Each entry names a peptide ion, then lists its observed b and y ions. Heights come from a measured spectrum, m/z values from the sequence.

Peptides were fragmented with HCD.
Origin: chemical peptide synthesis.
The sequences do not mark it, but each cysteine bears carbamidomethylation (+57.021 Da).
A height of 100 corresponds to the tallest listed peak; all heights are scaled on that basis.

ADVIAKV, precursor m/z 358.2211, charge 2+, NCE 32
    [118.086,6] (y(1))
    [187.071,45] (b(2))
    [246.181,100] (y(2))
    [265.189,2] (y(5)²⁺)
    [286.140,15] (b(3))
    [317.218,84] (y(3))
    [399.224,7] (b(4))
    [430.302,55] (y(4))
    [529.371,19] (y(5))
    [644.398,11] (y(6))

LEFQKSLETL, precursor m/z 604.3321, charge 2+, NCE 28
    [132.102,30] (y(1))
    [233.150,78] (y(2))
    [243.134,100] (b(2))
    [362.192,5] (y(3))
    [390.202,11] (b(3))
    [483.269,13] (y(8)²⁺)
    [488.261,6] (b(8)²⁺)
    [518.261,8] (b(4))
    [538.785,8] (b(9)²⁺)
    [646.356,6] (b(5))
    [690.403,26] (y(6))
    [733.388,33] (b(6))
    [818.462,19] (y(7))
    [846.472,12] (b(7))
    [965.530,94] (y(8))
    [975.515,46] (b(8))
    [1076.562,20] (b(9))
    [1094.573,19] (y(9))

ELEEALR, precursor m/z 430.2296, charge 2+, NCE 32
    [175.119,86] (y(1))
    [243.134,14] (b(2))
    [288.203,29] (y(2))
    [359.240,65] (y(3))
    [488.283,59] (y(4))
    [617.325,100] (y(5))
    [730.409,8] (y(6))

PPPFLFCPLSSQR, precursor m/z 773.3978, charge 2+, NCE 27
    [195.113,5] (b(2))
    [439.234,2] (b(4))
    [552.318,2] (b(5))
    [676.345,18] (y(11)²⁺)
    [687.378,8] (y(6))
    [699.386,2] (b(6))
    [724.871,100] (y(12)²⁺)
    [847.409,7] (y(7))
    [859.417,1] (b(7))
    [994.477,9] (y(8))
    [1107.562,6] (y(9))
    [1254.630,2] (y(10))
    [1351.683,19] (y(11))
    [1448.735,2] (y(12))

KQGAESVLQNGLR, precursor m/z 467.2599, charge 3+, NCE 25
    [175.119,6] (y(1))
    [288.203,2] (y(2))
    [294.167,6] (y(5)²⁺)
    [301.151,3] (b(6)²⁺)
    [345.224,15] (y(3))
    [350.709,16] (y(6)²⁺)
    [385.219,2] (b(4))
    [407.227,3] (b(8)²⁺)
    [459.267,56] (y(4))
    [471.256,2] (b(9)²⁺)
    [514.262,7] (b(5))
    [587.326,84] (y(5))
    [601.294,41] (b(6))
    [700.362,100] (b(7))
    [799.478,1] (y(7))
    [813.446,16] (b(8))
    [941.505,2] (b(9))

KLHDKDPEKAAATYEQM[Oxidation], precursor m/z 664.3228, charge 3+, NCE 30
    [166.053,100] (y(1))
    [242.186,5] (b(2))
    [294.112,28] (y(2))
    [369.201,4] (b(6)²⁺)
    [379.245,8] (b(3))
    [423.154,3] (y(3))
    [482.248,3] (b(8)²⁺)
    [494.272,12] (b(4))
    [546.296,6] (b(9)²⁺)
    [581.814,7] (b(10)²⁺)
    [586.218,4] (y(4))
    [617.333,13] (b(11)²⁺)
    [622.367,5] (b(5))
    [627.787,3] (y(11)²⁺)
    [652.852,20] (b(12)²⁺)
    [687.265,2] (y(5))
    [703.375,34] (b(13)²⁺)
    [737.394,25] (b(6))
    [784.907,43] (b(14)²⁺)
    [849.428,68] (b(15)²⁺)
    [875.391,2] (y(15)²⁺)
    [913.458,44] (b(16)²⁺)
    [963.489,4] (b(8))
    [1091.584,2] (b(9))
    [1162.621,2] (b(10))
    [1233.659,1] (b(11))

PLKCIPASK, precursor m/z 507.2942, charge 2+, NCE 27
    [147.113,15] (y(1))
    [211.144,35] (b(2))
    [234.145,19] (y(2))
    [305.182,4] (y(3))
    [339.239,16] (b(3))
    [402.235,100] (y(4))
    [434.241,3] (b(8)²⁺)
    [458.768,31] (y(8)²⁺)
    [499.270,11] (b(4))
    [515.319,11] (y(5))
    [612.354,19] (b(5))
    [675.349,53] (y(6))
    [709.407,2] (b(6))
    [780.444,7] (b(7))
    [803.444,94] (y(7))
    [867.476,11] (b(8))
    [916.528,26] (y(8))

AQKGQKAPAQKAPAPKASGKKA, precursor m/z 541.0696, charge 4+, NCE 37
    [200.103,85] (b(2))
    [218.150,70] (y(2))
    [321.190,10] (b(6)²⁺)
    [328.198,16] (b(3))
    [346.245,8] (y(3))
    [356.709,18] (b(7)²⁺)
    [385.219,56] (b(4))
    [393.745,38] (y(8)²⁺)
    [403.266,11] (y(4))
    [405.235,11] (b(8)²⁺)
    [429.264,11] (y(9)²⁺)
    [477.790,44] (y(10)²⁺)
    [483.956,29] (y(15)³⁺)
    [490.298,39] (y(5))
    [513.309,44] (y(11)²⁺)
    [550.333,9] (y(17)³⁺)
    [561.336,59] (y(6))
    [568.830,18] (b(11)²⁺)
    [577.356,24] (y(12)²⁺)
    [604.349,16] (b(12)²⁺)
    [612.027,11] (y(19)³⁺)
    [641.373,24] (b(6))
    [652.875,9] (b(13)²⁺)
    [654.725,33] (y(20)³⁺)
    [676.904,11] (y(14)²⁺)
    [688.394,13] (b(14)²⁺)
    [689.430,25] (y(7))
    [712.410,36] (b(7))
    [725.430,50] (y(15)²⁺)
    [760.949,16] (y(16)²⁺)
    [786.483,62] (y(8))
    [809.463,30] (b(8))
    [824.996,9] (y(17)²⁺)
    [857.520,11] (y(9))
    [880.500,17] (b(9))
    [954.573,100] (y(10))
    [1025.610,32] (y(11))
    [1153.705,14] (y(12))

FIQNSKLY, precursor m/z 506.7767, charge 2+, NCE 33
    [182.081,100] (y(1))
    [261.160,54] (b(2))
    [295.165,20] (y(2))
    [376.701,7] (y(6)²⁺)
    [389.218,14] (b(3))
    [423.260,31] (y(3))
    [503.261,4] (b(4))
    [510.292,35] (y(4))
    [590.293,6] (b(5))
    [624.335,60] (y(5))
    [718.388,53] (b(6))
    [752.394,54] (y(6))
    [831.472,14] (b(7))

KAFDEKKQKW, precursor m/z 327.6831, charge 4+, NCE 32
    [200.139,36] (b(2))
    [205.097,100] (y(1))
    [295.176,9] (y(4)²⁺)
    [333.192,91] (y(2))
    [347.208,9] (b(3))
    [359.224,45] (y(5)²⁺)
    [423.745,27] (y(6)²⁺)
    [461.251,9] (y(3))
    [462.235,36] (b(4))
    [481.259,55] (y(7)²⁺)
    [554.793,36] (y(8)²⁺)
    [589.346,45] (y(4))
    [717.441,27] (y(5))
    [846.483,18] (y(6))